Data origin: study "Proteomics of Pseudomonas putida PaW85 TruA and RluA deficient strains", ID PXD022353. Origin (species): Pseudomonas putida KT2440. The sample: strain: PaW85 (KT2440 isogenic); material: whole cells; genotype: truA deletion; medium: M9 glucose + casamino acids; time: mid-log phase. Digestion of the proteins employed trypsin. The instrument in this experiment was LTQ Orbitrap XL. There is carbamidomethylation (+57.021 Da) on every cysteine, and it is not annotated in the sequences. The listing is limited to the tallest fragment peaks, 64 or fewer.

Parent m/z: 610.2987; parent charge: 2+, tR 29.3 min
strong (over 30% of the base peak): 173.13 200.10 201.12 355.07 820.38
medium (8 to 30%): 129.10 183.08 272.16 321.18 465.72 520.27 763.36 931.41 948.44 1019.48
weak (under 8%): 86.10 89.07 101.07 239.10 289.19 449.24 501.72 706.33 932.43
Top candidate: SLAQGGGEAQSSK
Match confidence: 0.99
Mods: none | Chemical formula: C48H82N16O21 | Monoisotopic mass: 1218.5840 Da | Precursor mass error: -1.0 ppm | Share of listed intensity explained: 87% | Bonds covered: 8 of 12 | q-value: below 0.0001 | Source protein: LPS export ABC transporter permease LptG (PP_0983, Q88P70) | Location: 133-145 | Protein's organism: Pseudomonas putida
Fragment matches: 321.18 (y3+); 449.24 (y4+); 520.27 (y5+); 706.33 (y7+); 763.36 (y8+); 820.38 (y9+); 948.44 (y10+); 1019.48 (y11+); 201.12 (b2+); 272.16 (b3+); 129.10 (y1-H2O+); 931.41 (y10-NH3+); 465.72 (y10-H2O++); 501.72 (y11-NH3++); 173.13 (a2+); 200.10 (internal AQ); 86.10 (Imm-L/I); 101.07 (Imm-Q)